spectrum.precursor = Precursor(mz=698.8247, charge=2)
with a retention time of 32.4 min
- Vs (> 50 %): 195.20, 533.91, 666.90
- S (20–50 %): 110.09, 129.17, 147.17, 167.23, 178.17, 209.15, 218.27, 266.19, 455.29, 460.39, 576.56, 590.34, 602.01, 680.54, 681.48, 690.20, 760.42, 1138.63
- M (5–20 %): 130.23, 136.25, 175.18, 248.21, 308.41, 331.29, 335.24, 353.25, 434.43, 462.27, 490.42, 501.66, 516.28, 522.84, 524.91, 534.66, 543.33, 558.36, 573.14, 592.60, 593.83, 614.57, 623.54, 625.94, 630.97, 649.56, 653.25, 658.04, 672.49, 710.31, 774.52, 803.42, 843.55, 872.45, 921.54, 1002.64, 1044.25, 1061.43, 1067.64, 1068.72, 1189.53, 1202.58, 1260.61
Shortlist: {"GHASHM[Oxidation]HYELAK": "99%"}
Modified residues: oxidation on M6 | Formula: C60H89N19O18S | Mass error: -0.4 ppm | Cleavages seen: 10 of 11 | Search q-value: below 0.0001 | Neutral mass: 1395.635 Da | Residues whose order the peaks leave open: G1-H2
Explained peaks: 195.20 (b2), 533.91 (b9++), 690.20 (p-H2O++), 147.17 (y1), 266.19 (b3), 218.27 (y2), 590.34 (b10++), 129.17 (y1-H2O), 110.09 (Imm-H), 460.39 (y4), 167.23 (a2), 760.42 (y6), 602.01 (y10++), 623.54 (y5), 331.29 (y3), 353.25 (b4), 490.42 (b5), 522.84 (y8++), 248.21 (b3-H2O), 774.52 (b7), 1202.58 (y10), 462.27 (a5), 335.24 (b4-H2O), 136.25 (Imm-Y)

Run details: organism=Salmonella phage SPN3US. The proteins underwent trypsin digestion. Data acquired on Orbitrap Fusion Lumos. Fragment masses are of low resolution, good to about 0.5 m/z.